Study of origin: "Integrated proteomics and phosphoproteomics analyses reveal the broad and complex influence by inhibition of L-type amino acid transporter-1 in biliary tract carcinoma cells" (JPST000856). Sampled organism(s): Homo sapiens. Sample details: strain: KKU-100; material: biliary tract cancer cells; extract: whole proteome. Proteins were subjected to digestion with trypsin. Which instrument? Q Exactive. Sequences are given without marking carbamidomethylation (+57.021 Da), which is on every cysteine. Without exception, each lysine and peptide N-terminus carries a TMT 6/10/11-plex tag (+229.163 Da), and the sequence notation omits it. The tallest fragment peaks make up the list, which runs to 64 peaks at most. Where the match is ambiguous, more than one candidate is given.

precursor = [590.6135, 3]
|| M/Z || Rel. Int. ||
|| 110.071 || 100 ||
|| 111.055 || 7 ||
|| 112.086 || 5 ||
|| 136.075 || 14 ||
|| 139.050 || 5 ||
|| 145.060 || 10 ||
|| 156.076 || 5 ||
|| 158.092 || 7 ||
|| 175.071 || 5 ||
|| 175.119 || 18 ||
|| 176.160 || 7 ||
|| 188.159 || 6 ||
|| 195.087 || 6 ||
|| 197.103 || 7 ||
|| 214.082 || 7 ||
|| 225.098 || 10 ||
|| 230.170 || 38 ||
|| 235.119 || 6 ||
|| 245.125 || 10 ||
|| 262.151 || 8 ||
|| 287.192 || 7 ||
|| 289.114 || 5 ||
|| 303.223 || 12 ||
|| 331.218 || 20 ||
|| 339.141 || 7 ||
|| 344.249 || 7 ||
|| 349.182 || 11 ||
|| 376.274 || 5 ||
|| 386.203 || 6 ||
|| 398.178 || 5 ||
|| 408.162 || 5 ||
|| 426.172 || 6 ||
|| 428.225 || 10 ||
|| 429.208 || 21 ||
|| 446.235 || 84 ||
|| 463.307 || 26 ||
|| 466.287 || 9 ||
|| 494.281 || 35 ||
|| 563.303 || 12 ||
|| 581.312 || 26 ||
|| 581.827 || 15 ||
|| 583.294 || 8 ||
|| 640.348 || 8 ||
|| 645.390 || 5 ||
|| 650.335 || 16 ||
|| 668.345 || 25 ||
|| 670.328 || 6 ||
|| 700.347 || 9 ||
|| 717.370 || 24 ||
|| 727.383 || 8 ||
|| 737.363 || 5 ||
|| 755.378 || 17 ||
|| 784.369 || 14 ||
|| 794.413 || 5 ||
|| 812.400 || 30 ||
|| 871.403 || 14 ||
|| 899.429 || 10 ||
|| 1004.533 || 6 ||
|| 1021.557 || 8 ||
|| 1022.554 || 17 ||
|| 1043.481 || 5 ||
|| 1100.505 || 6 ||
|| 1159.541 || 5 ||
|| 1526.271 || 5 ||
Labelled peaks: immonium H 110.07, immonium R-NH3 112.09, immonium Y 136.08, int. SG 145.06, y1-NH3 158.09, int. SS 175.07, y1 175.12, int. SH-CO 197.10, int. SH 225.10, tag ion 230.17, int. HP 235.12, y2-NH3 245.13, y2 262.15, int. GSSG 289.11, a1 303.22, b1 331.22, int. GGSH 339.14, y3 349.18, y4-H2O 428.23, y4-NH3 429.21, y4 446.24, a2 466.29, b2 494.28, b3-H2O 563.30, b3 581.31, y5 583.29, a4 640.35, b4-H2O 650.34, b4 668.35, y6 670.33, a5 727.38, b5-H2O 737.36, b5 755.38, y8 784.37, b6 812.40, y9 871.40, b7 899.43, b9 1043.48, b10 1100.51
Hits: {"TYSSSGSSGGSHPSSR": "99%"}
Modified residues: only the fixed ones
Chemical formula: C68[13C]4H113N22[15N]O29
Share of listed intensity explained: 76%
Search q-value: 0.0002
Protein match: Abl interactor 2 (ABI2, Q9NYB9)
Residues: 240-255
Species: Homo sapiens
Stretches of unproven order: none